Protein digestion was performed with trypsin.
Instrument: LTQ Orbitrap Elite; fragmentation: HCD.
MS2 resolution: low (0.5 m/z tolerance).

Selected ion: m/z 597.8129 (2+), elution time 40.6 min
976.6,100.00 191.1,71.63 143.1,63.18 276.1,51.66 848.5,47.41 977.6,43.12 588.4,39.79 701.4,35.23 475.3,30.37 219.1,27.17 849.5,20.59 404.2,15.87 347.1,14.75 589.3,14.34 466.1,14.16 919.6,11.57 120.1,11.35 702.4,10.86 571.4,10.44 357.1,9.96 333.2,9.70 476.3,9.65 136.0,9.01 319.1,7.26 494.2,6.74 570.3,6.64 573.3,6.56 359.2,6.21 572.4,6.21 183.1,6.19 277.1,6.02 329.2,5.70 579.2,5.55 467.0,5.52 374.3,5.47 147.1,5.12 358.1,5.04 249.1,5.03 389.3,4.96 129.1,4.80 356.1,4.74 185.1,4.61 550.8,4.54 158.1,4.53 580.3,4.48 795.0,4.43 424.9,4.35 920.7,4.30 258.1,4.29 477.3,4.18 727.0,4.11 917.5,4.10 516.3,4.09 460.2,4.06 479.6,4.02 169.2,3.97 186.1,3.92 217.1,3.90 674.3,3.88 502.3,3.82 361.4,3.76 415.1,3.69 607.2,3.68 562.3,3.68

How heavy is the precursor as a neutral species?
Taking the proton mass 1.00728 off the m/z and then multiplying by 2 gives 1193.611 Da.

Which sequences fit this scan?
SMGAFLLAAGEK
Confidence: 0.98

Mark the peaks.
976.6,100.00[y10] 191.1,71.63[a2] 143.1,63.18[n/a] 276.1,51.66[b3 or y2] 848.5,47.41[y8] 977.6,43.12[y10 iso1] 588.4,39.79[y6] 701.4,35.23[y7] 475.3,30.37[y5] 219.1,27.17[b2] 849.5,20.59[y8 iso1] 404.2,15.87[y4] 347.1,14.75[b4] 589.3,14.34[n/a] 466.1,14.16[n/a] 919.6,11.57[y9] 120.1,11.35[imm F] 702.4,10.86[n/a] 571.4,10.44[y6-NH3] 357.1,9.96[n/a] 333.2,9.70[y3] 476.3,9.65[n/a] 136.0,9.01[n/a] 319.1,7.26[a4] 494.2,6.74[b5] 570.3,6.64[y6-H2O] 573.3,6.56[n/a] 359.2,6.21[n/a] 572.4,6.21[n/a] 183.1,6.19[n/a] 277.1,6.02[n/a] 329.2,5.70[b4-H2O] 579.2,5.55[n/a] 467.0,5.52[n/a] 374.3,5.47[n/a] 147.1,5.12[y1] 358.1,5.04[n/a] 249.1,5.03[n/a] 389.3,4.96[n/a] 129.1,4.80[y1-H2O] 356.1,4.74[n/a] 185.1,4.61[n/a] 550.8,4.54[n/a] 158.1,4.53[n/a] 580.3,4.48[n/a] 795.0,4.43[n/a] 424.9,4.35[y8 2+] 920.7,4.30[y9 iso1] 258.1,4.29[n/a] 477.3,4.18[n/a] 727.0,4.11[n/a] 917.5,4.10[n/a] 516.3,4.09[n/a] 460.2,4.06[n/a] 479.6,4.02[n/a] 169.2,3.97[n/a] 186.1,3.92[n/a] 217.1,3.90[n/a] 674.3,3.88[n/a] 502.3,3.82[n/a] 361.4,3.76[n/a] 415.1,3.69[n/a] 607.2,3.68[b6] 562.3,3.68[n/a]

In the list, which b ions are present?
b2, b4, b5 and b6.

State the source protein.
ATP-dependent Clp protease proteolytic subunit (clpP, B8I8F5, Ruminiclostridium cellulolyticum), residues 98 to 109.

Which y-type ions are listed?
y1, y3, y4, y5, y6, y7, y8, y9 and y10.

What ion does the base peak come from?
The peak at m/z 976.6 comes from y10, that is, the last 10 residues (GAFLLAAGEK), charge 1+.